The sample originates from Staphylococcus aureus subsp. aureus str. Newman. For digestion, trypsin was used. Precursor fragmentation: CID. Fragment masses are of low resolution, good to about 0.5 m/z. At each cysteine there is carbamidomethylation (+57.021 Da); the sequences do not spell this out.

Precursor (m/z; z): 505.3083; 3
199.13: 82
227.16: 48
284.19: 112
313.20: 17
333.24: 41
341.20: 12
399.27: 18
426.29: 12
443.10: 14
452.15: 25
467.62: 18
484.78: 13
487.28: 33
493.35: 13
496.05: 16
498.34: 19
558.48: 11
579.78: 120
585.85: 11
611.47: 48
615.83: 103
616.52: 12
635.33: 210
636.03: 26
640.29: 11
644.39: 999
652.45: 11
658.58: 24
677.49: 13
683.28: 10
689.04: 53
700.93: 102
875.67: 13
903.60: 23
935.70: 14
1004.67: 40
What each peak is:
m/z 199.13: a2
m/z 227.16: b2
m/z 284.19: y2
m/z 452.15: b8++
m/z 579.78: y10++
m/z 611.47: y5
m/z 615.83: b11++
m/z 635.33: y11-H2O++
m/z 644.39: y11++
m/z 658.58: b6-H2O
m/z 700.93: y12++
m/z 903.60: b8
Leading candidate: LLESK[+8.0142]PVQIVDVR[+10.0083]
Match confidence: high
Mods: a heavy SILAC label on K5 and a heavy SILAC label on R13; Formula: C55[13C]12H118N12[15N]6O20; Error: +2.4 ppm; Intensity explained: 81%; Bond coverage: 5 of 12; Order not fixed by the main ion series: S4-Q8, I9-D11, V12-R13